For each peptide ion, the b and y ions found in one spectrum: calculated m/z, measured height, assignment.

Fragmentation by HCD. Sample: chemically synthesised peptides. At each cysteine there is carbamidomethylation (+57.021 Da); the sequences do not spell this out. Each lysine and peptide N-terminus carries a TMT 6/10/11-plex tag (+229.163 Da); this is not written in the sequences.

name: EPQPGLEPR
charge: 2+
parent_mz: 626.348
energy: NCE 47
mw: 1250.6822
质荷比          相对强度         归属
175.119      43           y1
272.172      100          y2
359.213      48           b1
401.214      2            y3
456.266      10           b2
514.298      1            y4
571.320      3            y5
584.324      29           b3
668.373      18           y6
738.398      14           b5
796.431      1            y7
851.482      3            b6
893.484      26           y8
980.525      1            b7

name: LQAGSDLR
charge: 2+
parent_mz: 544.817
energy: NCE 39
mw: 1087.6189
质荷比          相对强度         归属
175.119      17           y1
288.203      100          y2
343.254      11           b1
471.313      11           b2
542.350      5            b3
547.283      1            y5
599.371      3            b4
618.321      2            y6
686.403      3            b5
746.379      3            y7
801.430      43           b6
914.514      2            b7

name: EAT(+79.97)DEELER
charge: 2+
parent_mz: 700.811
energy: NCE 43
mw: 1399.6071
质荷比          相对强度         归属
175.119      100          y1
304.162      7            y2
359.213      33           b1
417.246      21           y3
430.250      13           b2
546.288      17           y4
675.331      41           y5
726.291      2            b4
790.358      6            y6
855.333      2            b5
984.376      1            b6

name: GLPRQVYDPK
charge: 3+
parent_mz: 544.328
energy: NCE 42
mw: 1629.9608
质荷比          相对强度         归属
237.168      6            y2++
287.192      9            b1
327.218      19           b4++
376.276      20           y1
391.248      5            b5++
400.276      33           b2
440.782      3            b6++
473.328      100          y2
522.314      4            b7++
579.827      49           b8++
588.355      3            y3
616.353      1            y8++
653.430      3            b4
751.419      2            y4
1158.647     4            b8

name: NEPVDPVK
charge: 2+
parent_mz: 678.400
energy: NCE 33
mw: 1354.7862
质荷比          相对强度         归属
344.213      10           b1
376.276      22           y1
473.256      34           b2
570.308      2            b3
572.397      100          y3
669.377      11           b4
687.424      4            y4
784.404      79           b5
883.545      21           y6
980.525      4            b7
1012.588     2            y7

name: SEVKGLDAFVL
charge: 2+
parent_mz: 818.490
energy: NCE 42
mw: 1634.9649
质荷比          相对强度         归属
231.170      4            y2
317.202      5            b1
446.245      15           b2
480.300      6            b5++
536.842      6            b6++
545.313      7            b3
546.337      1            y8++
594.355      100          b7++
629.874      23           b8++
703.408      8            b9++
902.571      1            b4
959.593      2            b5
1187.704     4            b7
1258.741     1            b8